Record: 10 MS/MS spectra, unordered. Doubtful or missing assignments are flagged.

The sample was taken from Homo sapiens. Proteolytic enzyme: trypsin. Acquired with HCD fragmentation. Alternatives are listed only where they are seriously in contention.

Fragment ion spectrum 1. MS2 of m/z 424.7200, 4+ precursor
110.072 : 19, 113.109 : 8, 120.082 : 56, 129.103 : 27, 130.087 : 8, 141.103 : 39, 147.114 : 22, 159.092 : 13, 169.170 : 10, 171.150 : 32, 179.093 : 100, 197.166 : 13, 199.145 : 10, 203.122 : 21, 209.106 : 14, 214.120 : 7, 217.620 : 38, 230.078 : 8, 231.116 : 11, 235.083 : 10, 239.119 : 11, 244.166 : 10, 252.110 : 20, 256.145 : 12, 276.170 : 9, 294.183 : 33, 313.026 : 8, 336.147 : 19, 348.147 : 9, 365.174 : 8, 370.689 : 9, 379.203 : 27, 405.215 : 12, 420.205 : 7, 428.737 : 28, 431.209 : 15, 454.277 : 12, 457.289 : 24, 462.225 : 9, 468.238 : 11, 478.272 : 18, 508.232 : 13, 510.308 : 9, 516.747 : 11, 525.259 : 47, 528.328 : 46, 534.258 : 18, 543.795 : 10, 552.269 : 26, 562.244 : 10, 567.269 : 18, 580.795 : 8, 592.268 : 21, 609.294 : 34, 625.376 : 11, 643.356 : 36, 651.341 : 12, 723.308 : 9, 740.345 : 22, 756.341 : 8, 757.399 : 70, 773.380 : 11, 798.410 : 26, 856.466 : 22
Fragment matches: y1 (147.114) | y2 (244.166) | y4 (457.289) | y5 (528.328) | y6 (643.356) | y7 (757.399) | y7^2 (379.203) | y8 (856.466) | y8^2 (428.737) | y9^2 (478.272) | y10^2 (543.795) | y1-H2O (129.103) | y1-NH3 (130.087) | y7-NH3^2 (370.689) | b2-H2O (348.147) | b4-H2O (592.268) | b5-H2O (723.308) | internal WPF (431.209) | Imm-H (110.072) | Imm-F (120.082) | Imm-W (159.092)
Best match: (+42.01)-HWPFMVVNDAGRPK
Estimated probability: 0.90
Close rivals: none
Chemical formula: C78H114N22O19S

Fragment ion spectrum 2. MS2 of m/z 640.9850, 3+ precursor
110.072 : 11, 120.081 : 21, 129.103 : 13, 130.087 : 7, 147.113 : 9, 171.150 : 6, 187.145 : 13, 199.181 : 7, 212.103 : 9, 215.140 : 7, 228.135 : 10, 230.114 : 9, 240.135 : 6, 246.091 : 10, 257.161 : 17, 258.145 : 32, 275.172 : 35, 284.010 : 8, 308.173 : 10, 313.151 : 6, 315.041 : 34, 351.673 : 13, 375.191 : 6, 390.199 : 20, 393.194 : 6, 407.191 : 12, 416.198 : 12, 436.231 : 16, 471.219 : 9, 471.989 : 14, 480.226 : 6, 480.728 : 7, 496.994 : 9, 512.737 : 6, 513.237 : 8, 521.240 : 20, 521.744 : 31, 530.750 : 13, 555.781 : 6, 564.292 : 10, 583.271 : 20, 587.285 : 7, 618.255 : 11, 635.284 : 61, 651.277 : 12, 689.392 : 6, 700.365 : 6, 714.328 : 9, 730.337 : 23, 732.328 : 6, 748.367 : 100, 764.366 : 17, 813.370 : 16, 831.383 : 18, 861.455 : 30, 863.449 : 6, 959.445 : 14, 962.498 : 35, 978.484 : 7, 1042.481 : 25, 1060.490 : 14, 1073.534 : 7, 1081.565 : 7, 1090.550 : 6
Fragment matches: y1 (147.113) | y2 (275.172) | y3 (390.199) | y4 (521.240) | y5 (635.284) | y6 (748.367) | y7 (861.455) | y8 (962.498) | y9 (1090.550) | b3 (308.173) | b4 (436.231) | b5 (583.271) | b6 (730.337) | b7 (831.383) | b7^2 (416.198) | b8 (959.445) | b8^2 (480.226) | b9 (1060.490) | b9^2 (530.750) | y1-H2O (129.103) | y1-NH3 (130.087) | y2-H2O (257.161) | y2-NH3 (258.145) | y5-NH3 (618.255) | y9-NH3 (1073.534) | b7-H2O (813.370) | b7-H2O^2 (407.191) | b8-H2O^2 (471.219) | b9-H2O (1042.481) | b9-H2O^2 (521.744) | internal TL-CO (187.145) | internal TQ-H2O (212.103) | internal TL (215.140) | internal LN (228.135) | internal TQ (230.114) | internal NM (246.091) | Imm-H (110.072) | Imm-F (120.081) | b8^2+i (480.728)
Best match: VAHQM(+15.99)FTQTLLNMDQK
Estimated probability: 0.99
Close rivals: none
Chemical formula: C82H133N23O26S2

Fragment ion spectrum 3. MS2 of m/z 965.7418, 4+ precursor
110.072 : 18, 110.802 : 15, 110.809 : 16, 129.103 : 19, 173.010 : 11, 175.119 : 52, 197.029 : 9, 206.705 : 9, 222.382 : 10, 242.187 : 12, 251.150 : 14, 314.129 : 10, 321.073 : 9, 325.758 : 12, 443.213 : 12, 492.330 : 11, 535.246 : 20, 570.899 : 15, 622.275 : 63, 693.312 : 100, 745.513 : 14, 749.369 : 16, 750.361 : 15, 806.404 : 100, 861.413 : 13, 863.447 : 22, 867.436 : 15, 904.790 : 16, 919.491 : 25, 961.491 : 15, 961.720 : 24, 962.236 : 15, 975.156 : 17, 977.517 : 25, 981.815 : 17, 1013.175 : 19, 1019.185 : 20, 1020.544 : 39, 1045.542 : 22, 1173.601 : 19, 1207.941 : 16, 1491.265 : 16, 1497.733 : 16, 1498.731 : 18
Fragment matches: y1 (175.119) | y5 (535.246) | y6 (622.275) | y7 (693.312) | y8 (806.404) | y9 (919.491) | y10 (1020.544) | y14 (1497.733) | y14^2 (749.369) | b2 (242.187) | b4 (492.330) | b14^2 (863.447) | b17^2 (1045.542) | b19-NH3^2 (1173.601) | parent-NH3^4 (961.491) | internal LH (251.150) | Imm-H (110.072) | y14+i (1498.731)
Best match: LKLHTFESHKDEIFQVHWSPHNETILASSGTDR
Estimated probability: 0.90
Close rivals: none
Chemical formula: C172H259N49O53

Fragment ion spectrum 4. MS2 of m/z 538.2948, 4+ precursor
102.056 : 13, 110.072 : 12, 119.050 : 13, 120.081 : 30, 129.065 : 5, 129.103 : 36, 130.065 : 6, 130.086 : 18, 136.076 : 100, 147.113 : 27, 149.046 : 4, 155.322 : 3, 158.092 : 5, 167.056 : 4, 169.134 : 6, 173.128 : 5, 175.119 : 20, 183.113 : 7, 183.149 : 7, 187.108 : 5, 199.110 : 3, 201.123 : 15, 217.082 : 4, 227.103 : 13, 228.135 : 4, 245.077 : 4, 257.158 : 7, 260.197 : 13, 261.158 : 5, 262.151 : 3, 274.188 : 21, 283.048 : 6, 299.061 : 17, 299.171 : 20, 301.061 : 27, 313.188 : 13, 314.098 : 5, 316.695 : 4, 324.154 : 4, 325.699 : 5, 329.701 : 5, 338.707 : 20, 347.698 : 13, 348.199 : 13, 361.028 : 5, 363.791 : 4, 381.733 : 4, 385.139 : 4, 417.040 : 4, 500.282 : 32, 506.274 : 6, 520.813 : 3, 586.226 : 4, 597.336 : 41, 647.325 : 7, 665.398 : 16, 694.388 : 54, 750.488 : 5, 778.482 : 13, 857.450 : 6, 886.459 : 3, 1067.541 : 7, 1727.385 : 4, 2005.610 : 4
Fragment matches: y1 (175.119) | y2 (274.188) | y4 (500.282) | y5 (597.336) | y5^2 (299.171) | y6 (694.388) | y6^2 (347.698) | y7 (857.450) | b2 (245.077) | b11 (1067.541) | y1-NH3 (158.092) | y2-NH3 (257.158) | b3-H2O (314.098) | b4-H2O (385.139) | a1 (102.056) | a2 (217.082) | internal PE-CO (199.110) | internal PE (227.103) | internal PSK (313.188) | internal PPE (324.154) | Imm-Y (136.076)
Best match: EDSAPSKPVVGIIYPPPEVR
Estimated probability: 0.90
Close rivals: none
Chemical formula: C98H156N24O30

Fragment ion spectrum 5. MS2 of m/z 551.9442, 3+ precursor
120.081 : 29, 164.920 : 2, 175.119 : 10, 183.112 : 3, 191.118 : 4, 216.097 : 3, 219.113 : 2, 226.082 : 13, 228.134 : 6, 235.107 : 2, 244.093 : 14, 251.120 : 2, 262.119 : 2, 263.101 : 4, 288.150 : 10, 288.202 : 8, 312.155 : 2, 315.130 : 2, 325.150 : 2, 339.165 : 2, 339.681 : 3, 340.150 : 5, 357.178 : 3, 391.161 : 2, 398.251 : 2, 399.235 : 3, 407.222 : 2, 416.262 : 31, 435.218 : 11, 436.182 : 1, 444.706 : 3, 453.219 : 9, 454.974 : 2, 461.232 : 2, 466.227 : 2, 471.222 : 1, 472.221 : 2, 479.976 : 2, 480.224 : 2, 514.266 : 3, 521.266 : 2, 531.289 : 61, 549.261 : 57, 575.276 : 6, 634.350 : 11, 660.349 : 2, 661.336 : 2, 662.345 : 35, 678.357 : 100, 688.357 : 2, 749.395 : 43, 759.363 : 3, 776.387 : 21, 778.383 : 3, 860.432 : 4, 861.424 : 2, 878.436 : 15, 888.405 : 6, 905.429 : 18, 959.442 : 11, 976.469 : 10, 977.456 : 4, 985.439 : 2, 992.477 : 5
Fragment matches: y1 (175.119) | y2 (288.202) | y3 (416.262) | y4 (531.289) | y5 (678.357) | y5^2 (339.681) | y6 (749.395) | y7 (878.436) | y8 (992.477) | b2 (288.150) | b3 (435.218) | b4 (549.261) | b5 (662.345) | b6 (776.387) | b7 (905.429) | b7^2 (453.219) | b8 (976.469) | y3-H2O (398.251) | y3-NH3 (399.235) | y4-NH3 (514.266) | y5-H2O (660.349) | y5-NH3 (661.336) | y7-H2O (860.432) | b6-NH3 (759.363) | b7-NH3 (888.405) | b7-NH3^2 (444.706) | b8-NH3 (959.442) | b8-NH3^2 (480.224) | a3 (407.222) | a4 (521.266) | a5 (634.350) | internal AF-CO (191.118) | internal NE-CO (216.097) | internal AF (219.113) | internal NE-H2O (226.082) | internal NL (228.134) | internal FD-CO (235.107) | internal NE (244.093) | internal FN (262.119) | internal FD (263.101) | internal NEA (315.130) | internal LNE-H2O (339.165) | internal LNE (357.178) | internal FDQ (391.161) | internal NLNE (471.222) | Imm-F (120.081)
Best match: RMFNLNEAFDQLR
Estimated probability: 0.99
Close rivals: none
Chemical formula: C72H112N22O21S

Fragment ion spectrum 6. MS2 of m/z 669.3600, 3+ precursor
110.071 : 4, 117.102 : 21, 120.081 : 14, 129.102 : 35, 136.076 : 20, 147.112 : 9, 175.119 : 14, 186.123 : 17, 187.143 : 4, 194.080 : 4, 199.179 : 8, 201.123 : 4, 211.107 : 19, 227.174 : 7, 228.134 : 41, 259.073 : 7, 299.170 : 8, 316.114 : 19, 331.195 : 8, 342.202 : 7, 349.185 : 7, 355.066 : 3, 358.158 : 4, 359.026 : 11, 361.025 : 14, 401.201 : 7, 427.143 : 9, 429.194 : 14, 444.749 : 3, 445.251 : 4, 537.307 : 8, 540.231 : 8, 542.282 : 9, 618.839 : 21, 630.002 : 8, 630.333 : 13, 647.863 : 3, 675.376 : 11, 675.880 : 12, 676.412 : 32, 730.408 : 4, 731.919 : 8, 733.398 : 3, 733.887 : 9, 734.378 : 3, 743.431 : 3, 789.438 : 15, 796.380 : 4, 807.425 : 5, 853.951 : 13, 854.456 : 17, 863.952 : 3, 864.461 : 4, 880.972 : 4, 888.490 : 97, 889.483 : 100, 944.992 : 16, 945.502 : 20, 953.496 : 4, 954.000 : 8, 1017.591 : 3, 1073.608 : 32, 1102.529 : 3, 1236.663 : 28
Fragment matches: y1 (175.119) | y6 (676.412) | y8 (888.490) | y8^2 (444.749) | y10 (1073.608) | y10^2 (537.307) | y11 (1236.663) | y11^2 (618.839) | y12^2 (675.376) | y13^2 (731.919) | y14^2 (789.438) | y15^2 (853.951) | y16^2 (889.483) | y17^2 (953.496) | b2 (228.134) | b3 (299.170) | y16-NH3^2 (880.972) | y17-NH3^2 (944.992) | b2-NH3 (211.107) | internal GK (186.123) | internal LL-CO (199.179) | internal LL (227.174) | internal AED (316.114) | internal DLL (342.202) | internal YGK (349.185) | internal EDL (358.158) | internal AEDL (429.194) | Imm-F (120.081) | Imm-Y (136.076) | y8^2+i (445.251) | y12^2+i (675.880) | y15^2+i (854.456) | y17-NH3^2+i (945.502) | y17^2+i (954.000)
Best match: VQAEDLLYGKPDGAFLIR at M+1
Estimated probability: 0.90
Close rivals: none
Chemical formula: C92H145N23O27

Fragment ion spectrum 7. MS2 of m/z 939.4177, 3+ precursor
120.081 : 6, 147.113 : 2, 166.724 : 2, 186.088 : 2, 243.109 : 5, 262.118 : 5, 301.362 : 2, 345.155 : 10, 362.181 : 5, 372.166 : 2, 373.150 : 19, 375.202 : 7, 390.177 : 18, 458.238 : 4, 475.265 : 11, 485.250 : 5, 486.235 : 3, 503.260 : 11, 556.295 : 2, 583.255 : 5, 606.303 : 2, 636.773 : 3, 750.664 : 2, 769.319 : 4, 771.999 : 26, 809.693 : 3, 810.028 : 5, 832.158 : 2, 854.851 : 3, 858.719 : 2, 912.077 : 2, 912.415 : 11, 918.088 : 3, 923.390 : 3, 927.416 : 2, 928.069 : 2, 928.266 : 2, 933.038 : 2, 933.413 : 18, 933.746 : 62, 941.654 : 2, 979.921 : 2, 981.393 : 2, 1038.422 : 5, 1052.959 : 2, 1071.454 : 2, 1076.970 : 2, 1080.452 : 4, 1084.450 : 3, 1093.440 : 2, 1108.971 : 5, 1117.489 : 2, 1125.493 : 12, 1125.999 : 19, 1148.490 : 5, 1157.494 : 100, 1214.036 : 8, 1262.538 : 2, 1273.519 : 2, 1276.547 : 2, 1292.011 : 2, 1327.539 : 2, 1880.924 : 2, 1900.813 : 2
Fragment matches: y1 (147.113) | y4 (583.255) | y6 (769.319) | y8 (981.393) | y9 (1038.422) | y11^2 (636.773) | y15^2 (854.851) | y17^2 (979.921) | y20^2 (1080.452) | y21^2 (1108.971) | y22^2 (1157.494) | y23^2 (1214.036) | y24^3 (858.719) | b2 (186.088) | b3 (243.109) | b4 (390.177) | b5 (503.260) | b23^2 (1117.489) | y20-H2O^2 (1071.454) | y21-CH4SO^2 (1076.970) | y22-CH4SO^2 (1125.493) | y22-H2O^2 (1148.490) | b4-H2O (372.166) | b4-NH3 (373.150) | b5-H2O (485.250) | b5-NH3 (486.235) | b25-NH3^2 (1262.538) | a4 (362.181) | a5 (475.265) | parent-CH4SO^3 (918.088) | parent-H2O^3 (933.413) | parent-NH3^3 (933.746) | internal GGF (262.118) | internal GGFL (375.202) | Imm-F (120.081) | y22-CH4SO^2+i (1125.999)
Best match: QGGFLPGGGSLHSTM(+15.99)TPHGPDADC(+57.02)FEK
Estimated probability: 0.99
Close rivals: none
Chemical formula: C120H178N34O41S2

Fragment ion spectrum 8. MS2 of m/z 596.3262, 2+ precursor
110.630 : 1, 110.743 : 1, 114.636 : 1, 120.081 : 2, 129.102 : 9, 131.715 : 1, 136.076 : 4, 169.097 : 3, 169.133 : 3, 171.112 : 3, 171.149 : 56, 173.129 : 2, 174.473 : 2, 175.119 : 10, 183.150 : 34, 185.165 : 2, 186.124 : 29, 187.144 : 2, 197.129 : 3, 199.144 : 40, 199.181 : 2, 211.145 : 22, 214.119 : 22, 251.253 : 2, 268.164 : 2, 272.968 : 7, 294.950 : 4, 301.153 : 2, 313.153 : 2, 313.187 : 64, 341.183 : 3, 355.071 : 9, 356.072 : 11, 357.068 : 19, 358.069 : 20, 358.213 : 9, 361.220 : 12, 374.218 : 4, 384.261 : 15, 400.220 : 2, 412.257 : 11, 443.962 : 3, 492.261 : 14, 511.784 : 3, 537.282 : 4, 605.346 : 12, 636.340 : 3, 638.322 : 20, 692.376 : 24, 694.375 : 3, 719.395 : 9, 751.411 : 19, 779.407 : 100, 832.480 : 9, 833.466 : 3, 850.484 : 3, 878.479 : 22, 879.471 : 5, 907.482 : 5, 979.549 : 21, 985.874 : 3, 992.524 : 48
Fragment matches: y1 (175.119) | y3 (361.220) | y4 (492.261) | y5 (605.346) | y6 (692.376) | y7 (779.407) | y8 (878.479) | y9 (992.524) | b2 (199.144) | b3 (313.187) | b4 (412.257) | a2 (171.149) | a4 (384.261) | internal VN-CO (186.124) | internal VN (214.119) | internal NVS (301.153) | internal VNVS (400.220)
Best match: VVNVSSIMSVR at M+1
Estimated probability: 0.90
Close rivals: none
Chemical formula: C50H91N15O16S

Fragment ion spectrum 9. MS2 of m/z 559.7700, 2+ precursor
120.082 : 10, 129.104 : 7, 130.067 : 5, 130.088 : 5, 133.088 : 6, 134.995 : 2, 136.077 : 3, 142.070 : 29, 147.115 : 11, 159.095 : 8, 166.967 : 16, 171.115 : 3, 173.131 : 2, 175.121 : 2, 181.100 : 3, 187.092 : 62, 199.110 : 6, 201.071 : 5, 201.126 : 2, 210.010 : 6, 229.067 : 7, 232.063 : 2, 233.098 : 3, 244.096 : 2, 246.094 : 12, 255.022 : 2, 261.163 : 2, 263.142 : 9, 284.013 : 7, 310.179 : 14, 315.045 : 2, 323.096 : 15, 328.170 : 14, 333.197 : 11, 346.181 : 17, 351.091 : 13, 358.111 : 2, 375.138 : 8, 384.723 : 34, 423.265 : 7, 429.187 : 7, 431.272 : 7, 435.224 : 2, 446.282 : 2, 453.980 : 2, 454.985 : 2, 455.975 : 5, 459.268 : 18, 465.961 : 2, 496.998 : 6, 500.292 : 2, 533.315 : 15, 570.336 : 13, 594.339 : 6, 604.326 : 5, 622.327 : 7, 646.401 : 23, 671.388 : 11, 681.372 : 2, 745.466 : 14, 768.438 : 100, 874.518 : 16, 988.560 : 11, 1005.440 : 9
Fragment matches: y1 (147.115) | y2 (333.197) | y1-NH3 (130.088)
Best match: EN(+0.98)EVLEAWK
Estimated probability: 0.80
Close rivals: ENEVLEAWK at M+1 (0.05)

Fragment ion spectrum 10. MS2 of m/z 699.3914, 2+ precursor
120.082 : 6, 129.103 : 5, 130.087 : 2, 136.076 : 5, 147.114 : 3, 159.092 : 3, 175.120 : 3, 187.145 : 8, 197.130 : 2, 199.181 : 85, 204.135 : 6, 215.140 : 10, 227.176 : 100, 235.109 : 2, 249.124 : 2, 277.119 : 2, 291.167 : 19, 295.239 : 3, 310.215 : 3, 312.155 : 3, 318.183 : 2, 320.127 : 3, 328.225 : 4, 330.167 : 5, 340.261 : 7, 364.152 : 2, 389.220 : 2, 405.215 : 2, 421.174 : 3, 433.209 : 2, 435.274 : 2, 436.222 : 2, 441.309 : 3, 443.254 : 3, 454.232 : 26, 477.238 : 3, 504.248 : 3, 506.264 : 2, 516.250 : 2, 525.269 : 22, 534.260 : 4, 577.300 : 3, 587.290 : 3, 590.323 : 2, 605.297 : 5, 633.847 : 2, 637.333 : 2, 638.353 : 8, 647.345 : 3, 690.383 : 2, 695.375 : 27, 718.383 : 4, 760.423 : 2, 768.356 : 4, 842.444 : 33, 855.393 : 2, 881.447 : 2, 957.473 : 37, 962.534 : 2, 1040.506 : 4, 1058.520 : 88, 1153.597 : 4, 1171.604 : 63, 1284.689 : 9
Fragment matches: y1 (147.114) | y2 (204.135) | y3 (291.167) | y4 (454.232) | y5 (525.269) | y6 (638.353) | y7 (695.375) | y8 (842.444) | y9 (957.473) | y10 (1058.520) | y11 (1171.604) | y12 (1284.689) | b2 (227.176) | b3 (340.261) | b4 (441.309) | b7 (760.423) | y1-H2O (129.103) | y1-NH3 (130.087) | y4-H2O (436.222) | y10-H2O (1040.506) | y11-H2O (1153.597) | y11-H2O^2 (577.300) | y12-H2O^2 (633.847) | a2 (199.181) | parent-H2O^2 (690.383) | internal IT-CO (187.145) | internal IT-H2O (197.130) | internal IT (215.140) | internal AY (235.109) | internal LIT-H2O (310.215) | internal ITD-H2O (312.155) | internal FGL (318.183) | internal DFG (320.127) | internal LIT (328.225) | internal ITD (330.167) | internal TDF (364.152) | internal FGLA (389.220) | internal GLAY (405.215) | internal TDFG (421.174) | internal DFGL (433.209) | internal LITD (443.254) | internal ITDF (477.238) | Imm-F (120.082) | Imm-Y (136.076)
Best match: ILITDFGLAYSGK
Estimated probability: 0.99
Close rivals: none
Chemical formula: C66H104N14O19